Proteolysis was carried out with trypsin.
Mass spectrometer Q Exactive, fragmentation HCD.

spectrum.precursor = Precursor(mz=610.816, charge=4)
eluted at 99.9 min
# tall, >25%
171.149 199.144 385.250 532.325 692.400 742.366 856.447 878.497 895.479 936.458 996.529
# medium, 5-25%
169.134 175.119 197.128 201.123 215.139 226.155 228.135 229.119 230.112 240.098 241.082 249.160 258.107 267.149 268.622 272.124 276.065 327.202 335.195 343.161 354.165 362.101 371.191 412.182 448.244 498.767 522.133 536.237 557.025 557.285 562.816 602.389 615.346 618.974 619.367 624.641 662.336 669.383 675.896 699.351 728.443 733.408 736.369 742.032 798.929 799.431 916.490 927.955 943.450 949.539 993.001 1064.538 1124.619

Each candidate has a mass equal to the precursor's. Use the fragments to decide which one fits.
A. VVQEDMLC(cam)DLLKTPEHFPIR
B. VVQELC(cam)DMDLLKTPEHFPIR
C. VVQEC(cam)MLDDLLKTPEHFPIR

Chosen: B (VVQELC(cam)DMDLLKTPEHFPIR).

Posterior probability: 99%
Peak labels: a(2) = 171.149, y(3) = 385.250, y(7) = 895.479, y(8) = 996.529, y(15) 2+ = 936.458, y(14) 2+ = 856.447, b(2) = 199.144, y(4) = 532.325, y(15) 3+ = 624.641, y(5) 2+ = 335.195, y(13) 2+ 13C = 799.431, y(5) = 669.383, y(7) 2+ = 448.244, y(9) 2+ = 562.816, y(12) 2+ = 733.408, y(8) 2+ = 498.767, y(9) = 1124.619, y(13) 2+ = 798.929, y(1) = 175.119, int DL-CO = 201.123, y(16) 2+ = 993.001, int QE = 258.107, y(11) 2+ = 675.896, int C(cam)D = 276.065, int QE-CO = 230.112, int DL = 229.119, int VQ = 228.135, int QEL = 371.191, b(3) = 327.202, int C(cam)DMD = 522.133, int DMD = 362.101, y(15)-NH3 2+ = 927.955, int QE-H2O = 240.098, y(16) 3+ = 662.336